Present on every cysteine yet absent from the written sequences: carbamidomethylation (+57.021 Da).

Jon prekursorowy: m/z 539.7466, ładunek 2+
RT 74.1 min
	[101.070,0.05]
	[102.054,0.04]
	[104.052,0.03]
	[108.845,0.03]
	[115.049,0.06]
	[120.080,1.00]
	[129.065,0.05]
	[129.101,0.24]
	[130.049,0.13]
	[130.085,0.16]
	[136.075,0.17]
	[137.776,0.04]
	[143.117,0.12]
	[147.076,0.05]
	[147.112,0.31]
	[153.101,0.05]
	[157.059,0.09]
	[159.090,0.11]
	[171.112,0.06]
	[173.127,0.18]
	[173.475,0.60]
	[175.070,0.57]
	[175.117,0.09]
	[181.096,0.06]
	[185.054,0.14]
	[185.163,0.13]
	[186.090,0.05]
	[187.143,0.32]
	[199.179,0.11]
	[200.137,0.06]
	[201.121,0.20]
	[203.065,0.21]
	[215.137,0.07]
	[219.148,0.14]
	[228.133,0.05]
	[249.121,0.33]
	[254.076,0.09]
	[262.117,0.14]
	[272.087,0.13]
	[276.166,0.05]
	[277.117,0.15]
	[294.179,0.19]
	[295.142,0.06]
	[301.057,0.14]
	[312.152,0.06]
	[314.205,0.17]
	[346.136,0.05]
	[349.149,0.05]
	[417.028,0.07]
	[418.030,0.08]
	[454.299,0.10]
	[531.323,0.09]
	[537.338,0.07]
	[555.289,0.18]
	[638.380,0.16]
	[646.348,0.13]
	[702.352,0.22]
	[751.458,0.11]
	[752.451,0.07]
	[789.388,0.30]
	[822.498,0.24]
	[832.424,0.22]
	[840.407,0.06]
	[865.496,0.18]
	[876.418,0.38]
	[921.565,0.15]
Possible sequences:
- DSSSFNFFK [99%]
Elemental formula: C50H67N11O16; Mass error: +1.8 ppm; Observed mass: 1077.479 Da; Residues whose order the peaks leave open: D1-S2, N6-F7
Annotation: 120.080 is immonium F | 129.101 is y1-H2O | 130.085 is y1-NH3 | 147.112 is y1 | 175.070 is a2 | 185.054 is b2-H2O | 203.065 is b2 | 272.087 is b3-H2O | 276.166 is y2-H2O | 294.179 is y2 | 349.149 is internal SFN | 555.289 is y4 | 702.352 is y5 | 789.388 is y6 | 876.418 is y7

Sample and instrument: Taxon: Labeo rohita. The sample: material: intestine tissue; treatment: vehicle (PBS injection); time: 48 hours post infection. The protease here was trypsin. The peptide ions were fragmented by HCD; the mass spectrometer was Orbitrap Fusion.